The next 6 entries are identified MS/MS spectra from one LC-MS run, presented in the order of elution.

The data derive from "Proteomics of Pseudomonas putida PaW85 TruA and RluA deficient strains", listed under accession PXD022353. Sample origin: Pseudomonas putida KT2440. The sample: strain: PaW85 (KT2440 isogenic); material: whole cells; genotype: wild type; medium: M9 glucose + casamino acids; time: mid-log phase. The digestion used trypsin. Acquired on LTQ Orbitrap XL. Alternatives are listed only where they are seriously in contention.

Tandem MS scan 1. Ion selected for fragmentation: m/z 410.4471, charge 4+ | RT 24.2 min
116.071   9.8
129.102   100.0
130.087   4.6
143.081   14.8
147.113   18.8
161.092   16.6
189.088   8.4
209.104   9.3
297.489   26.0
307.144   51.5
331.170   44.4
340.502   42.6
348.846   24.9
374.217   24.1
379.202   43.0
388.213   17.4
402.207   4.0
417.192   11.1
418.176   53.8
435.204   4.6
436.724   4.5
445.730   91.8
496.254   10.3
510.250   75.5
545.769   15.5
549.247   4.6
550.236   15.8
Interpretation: STKLHAHDEANQC(+57.02)K
Est. probability: 0.99
Annotation: 129.102 y(1)-H2O | 445.730 b(8)++ | 510.250 b(9)++ | 418.176 y(3)-NH3 | 307.144 y(2) | 340.502 b(9)+++ | 297.489 b(8)+++ | 147.113 y(1) | 388.213 b(7)++ | 161.092 a(2) | 545.769 b(10)++ | 417.192 y(3)-H2O | 209.104 internal-HA | 189.088 b(2) | 435.204 y(3) | 549.247 y(4) | 130.087 y(1)-NH3 | 436.724 b(8)-H2O++

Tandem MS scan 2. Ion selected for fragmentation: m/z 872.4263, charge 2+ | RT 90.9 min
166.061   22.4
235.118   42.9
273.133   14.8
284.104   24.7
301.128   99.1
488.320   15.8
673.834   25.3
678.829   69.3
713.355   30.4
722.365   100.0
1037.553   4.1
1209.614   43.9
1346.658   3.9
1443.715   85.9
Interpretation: YHPHGDTAVYDTIVR
Est. probability: 0.90
Annotation: 722.365 y(13)++ | 301.128 b(2) | 1443.715 y(13) | 1209.614 y(11) | 235.118 internal-HP | 713.355 y(13)-H2O++ | 673.834 y(12)++ | 488.320 y(4) | 273.133 a(2) | 1037.553 y(9) | 1346.658 y(12)

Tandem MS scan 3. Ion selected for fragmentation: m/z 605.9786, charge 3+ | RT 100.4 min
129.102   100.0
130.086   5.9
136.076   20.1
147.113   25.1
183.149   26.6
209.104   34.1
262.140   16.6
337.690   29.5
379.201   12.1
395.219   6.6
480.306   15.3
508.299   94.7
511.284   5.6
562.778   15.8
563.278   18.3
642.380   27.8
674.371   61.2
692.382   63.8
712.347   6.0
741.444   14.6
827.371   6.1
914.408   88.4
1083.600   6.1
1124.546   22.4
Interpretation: RHTIPSPLSDTTSFEK
Est. probability: 0.90
Annotation: 129.102 y(1)-H2O | 508.299 b(4) | 914.408 y(8) | 692.382 b(6) | 674.371 b(6)-H2O | 337.690 b(6)-H2O++ | 147.113 y(1) | 1124.546 y(10) | 563.278 y(10)++ M+1 | 562.778 y(10)++ | 480.306 a(4) | 395.219 b(3) | 827.371 y(7) | 712.347 y(6) | 130.086 y(1)-NH3

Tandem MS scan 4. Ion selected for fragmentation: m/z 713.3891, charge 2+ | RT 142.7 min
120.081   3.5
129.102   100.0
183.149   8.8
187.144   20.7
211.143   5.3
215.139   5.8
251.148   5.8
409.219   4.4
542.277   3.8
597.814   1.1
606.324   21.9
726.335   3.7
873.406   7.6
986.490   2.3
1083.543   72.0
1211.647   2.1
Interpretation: TIKPLFTTDFSR
Est. probability: 0.99
Annotation: 1083.543 y(9) | 606.324 y(10)++ | 187.144 a(2) | 183.149 internal-PL-CO | 873.406 y(7) | 215.139 b(2) | 211.143 internal-PL | 409.219 y(3) | 542.277 y(9)++ | 726.335 y(6) | 120.081 Imm-F | 986.490 y(8) | 1211.647 y(10) | 597.814 y(10)-NH3++

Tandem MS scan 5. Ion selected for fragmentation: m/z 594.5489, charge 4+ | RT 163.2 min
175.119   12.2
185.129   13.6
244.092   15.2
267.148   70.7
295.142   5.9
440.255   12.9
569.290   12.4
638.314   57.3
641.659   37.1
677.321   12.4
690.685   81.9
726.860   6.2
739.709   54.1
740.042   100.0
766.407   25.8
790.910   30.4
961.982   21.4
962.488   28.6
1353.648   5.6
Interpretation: SAFFDQVKVTDEELKAQYEK
Est. probability: 0.99
Annotation: 740.042 y(18)+++ M+1 | 690.685 y(17)+++ | 267.148 internal-FF-CO | 638.314 y(5) | 739.709 y(18)+++ | 641.659 y(16)+++ | 790.910 y(13)++ | 962.488 y(16)++ M+1 | 766.407 y(6) | 961.982 y(16)++ | 244.092 internal-DQ | 440.255 y(7)++ | 569.290 y(9)++ | 677.321 y(11)++ | 726.860 y(12)++ | 295.142 internal-FF | 1353.648 y(11)

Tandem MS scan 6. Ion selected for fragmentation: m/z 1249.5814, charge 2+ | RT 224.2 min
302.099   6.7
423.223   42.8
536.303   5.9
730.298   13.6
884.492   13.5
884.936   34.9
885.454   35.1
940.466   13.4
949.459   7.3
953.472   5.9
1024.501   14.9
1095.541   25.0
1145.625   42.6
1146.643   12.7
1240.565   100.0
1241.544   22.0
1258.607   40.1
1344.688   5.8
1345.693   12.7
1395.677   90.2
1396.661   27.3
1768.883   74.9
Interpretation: EGDIADEPYIHYAASMQALFEK
Est. probability: 0.90
Annotation: 1240.565 b(11) | 1395.677 y(12) | 1768.883 y(15) | 423.223 y(3) | 1258.607 y(11) | 884.936 y(15)++ | 1095.541 y(10) | 1024.501 y(9) | 730.298 b(7) | 940.466 y(16)-H2O++ | 949.459 y(16)++ | 302.099 b(3) | 536.303 y(4) | 953.472 y(8)